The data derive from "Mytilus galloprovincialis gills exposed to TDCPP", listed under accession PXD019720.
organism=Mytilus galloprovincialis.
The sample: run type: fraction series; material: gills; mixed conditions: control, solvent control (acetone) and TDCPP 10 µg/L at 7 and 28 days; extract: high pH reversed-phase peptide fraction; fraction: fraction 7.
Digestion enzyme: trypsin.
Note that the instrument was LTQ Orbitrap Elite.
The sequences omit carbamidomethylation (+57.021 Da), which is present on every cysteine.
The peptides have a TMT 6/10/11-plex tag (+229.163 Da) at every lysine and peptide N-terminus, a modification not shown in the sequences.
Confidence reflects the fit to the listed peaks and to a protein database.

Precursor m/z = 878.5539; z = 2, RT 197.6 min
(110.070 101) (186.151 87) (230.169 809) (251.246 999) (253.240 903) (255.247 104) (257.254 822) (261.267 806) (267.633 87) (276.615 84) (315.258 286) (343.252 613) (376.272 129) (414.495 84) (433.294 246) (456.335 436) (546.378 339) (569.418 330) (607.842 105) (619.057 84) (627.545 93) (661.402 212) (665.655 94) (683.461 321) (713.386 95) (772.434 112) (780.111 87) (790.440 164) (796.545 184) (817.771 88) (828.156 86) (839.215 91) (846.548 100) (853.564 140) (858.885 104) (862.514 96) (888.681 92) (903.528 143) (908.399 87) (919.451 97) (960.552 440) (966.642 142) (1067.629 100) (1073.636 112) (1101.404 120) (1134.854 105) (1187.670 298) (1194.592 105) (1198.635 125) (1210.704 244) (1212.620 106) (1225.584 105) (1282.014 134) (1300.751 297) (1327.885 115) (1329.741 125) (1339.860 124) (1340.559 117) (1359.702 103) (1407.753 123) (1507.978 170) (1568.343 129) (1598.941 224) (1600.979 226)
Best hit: IILNLGLEDIGK
ID confidence: near certain
Molecular formula: C75[13C]8H144N16[15N]2O22
Calculated monoisotopic mass: 1755.0912 Da
Precursor error: +1.2 ppm
Matched intensity: 43%
Backbone bonds with an ion: 11 of 11
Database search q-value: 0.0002
Source protein: F-box protein 36 (MGAL_10B004627, A0A8B6GJP2)
Residues: 112-123
Fragment matches: whole tag (230.169); a1 (315.258); b1 (343.252); y1 (376.272); y2 (433.294); b2 (456.335); y3 (546.378); b3 (569.418); y4 (661.402); b4 (683.461); y5-18 (772.434); y5 (790.440); b5 (796.545); b6 (853.564); y6 (903.528); y7 (960.552); b7 (966.642); y8 (1073.636); y9 (1187.670); b9 (1210.704); y10 (1300.751)